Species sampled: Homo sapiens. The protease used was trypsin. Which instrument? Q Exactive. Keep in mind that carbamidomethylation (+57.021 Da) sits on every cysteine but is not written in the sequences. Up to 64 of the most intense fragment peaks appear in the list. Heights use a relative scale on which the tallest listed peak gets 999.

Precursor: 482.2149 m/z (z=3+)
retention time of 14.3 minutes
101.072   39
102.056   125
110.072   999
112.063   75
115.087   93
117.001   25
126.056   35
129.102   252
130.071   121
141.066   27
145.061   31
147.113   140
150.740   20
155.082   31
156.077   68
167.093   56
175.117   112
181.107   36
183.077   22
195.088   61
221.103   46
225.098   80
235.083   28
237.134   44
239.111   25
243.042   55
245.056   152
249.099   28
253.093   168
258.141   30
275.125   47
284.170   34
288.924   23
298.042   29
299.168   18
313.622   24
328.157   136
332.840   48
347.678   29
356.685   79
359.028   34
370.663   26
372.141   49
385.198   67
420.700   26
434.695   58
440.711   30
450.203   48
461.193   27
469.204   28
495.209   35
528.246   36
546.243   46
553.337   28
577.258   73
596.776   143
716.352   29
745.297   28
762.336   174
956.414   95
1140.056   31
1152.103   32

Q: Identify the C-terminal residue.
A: R, that is, arginine.

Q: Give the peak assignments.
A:
imm. Q: 101.072
imm. E: 102.056
imm. H: 110.072
int. GH-CO: 167.093
y1: 175.117
int. GH: 195.088
a2: 225.098
b2-H2O: 235.083
int. HV: 237.134
b2: 253.093
b7^2: 370.663
b3-H2O: 372.141
b8^2: 434.695
y8^2: 450.203
b9-H2O^2: 469.204
y10^2: 528.246
b5: 546.243
y5: 577.258
y11^2: 596.776
y7-NH3: 745.297
y7: 762.336
y9: 956.414

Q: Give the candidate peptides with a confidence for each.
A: HDHVGHGQSEGER
Probability: 0.99